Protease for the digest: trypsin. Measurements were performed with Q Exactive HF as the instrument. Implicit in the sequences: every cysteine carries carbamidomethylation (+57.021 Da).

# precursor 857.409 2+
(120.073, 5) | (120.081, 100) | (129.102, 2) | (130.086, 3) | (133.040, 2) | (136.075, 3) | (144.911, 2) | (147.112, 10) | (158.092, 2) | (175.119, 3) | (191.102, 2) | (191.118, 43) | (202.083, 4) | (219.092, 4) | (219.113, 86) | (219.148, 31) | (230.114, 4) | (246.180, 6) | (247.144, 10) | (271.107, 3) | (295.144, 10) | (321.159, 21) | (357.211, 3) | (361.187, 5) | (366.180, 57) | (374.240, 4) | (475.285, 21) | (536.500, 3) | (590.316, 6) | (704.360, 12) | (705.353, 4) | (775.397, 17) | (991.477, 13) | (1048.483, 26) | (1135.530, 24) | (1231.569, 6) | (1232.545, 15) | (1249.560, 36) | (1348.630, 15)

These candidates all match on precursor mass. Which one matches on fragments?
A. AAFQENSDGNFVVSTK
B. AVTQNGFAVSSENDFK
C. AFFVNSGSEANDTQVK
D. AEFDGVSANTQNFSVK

AFFVNSGSEANDTQVK, listed as C.

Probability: 99%
Ions assigned: 120.081 -> Imm-F | 129.102 -> y1-H2O | 130.086 -> y1-NH3 | 147.112 -> y1 | 191.118 -> a2 | 202.083 -> internal NS | 219.113 -> b2 | 219.148 -> internal FV-CO | 230.114 -> internal TQ | 246.180 -> y2 | 247.144 -> internal FV | 295.144 -> internal FF | 357.211 -> y3-NH3 | 361.187 -> internal FVN | 366.180 -> b3 | 374.240 -> y3 | 475.285 -> y4 | 590.316 -> y5 | 704.360 -> y6 | 775.397 -> y7 | 991.477 -> y9 | 1048.483 -> y10 | 1135.530 -> y11 | 1231.569 -> y12-H2O | 1232.545 -> y12-NH3 | 1249.560 -> y12 | 1348.630 -> y13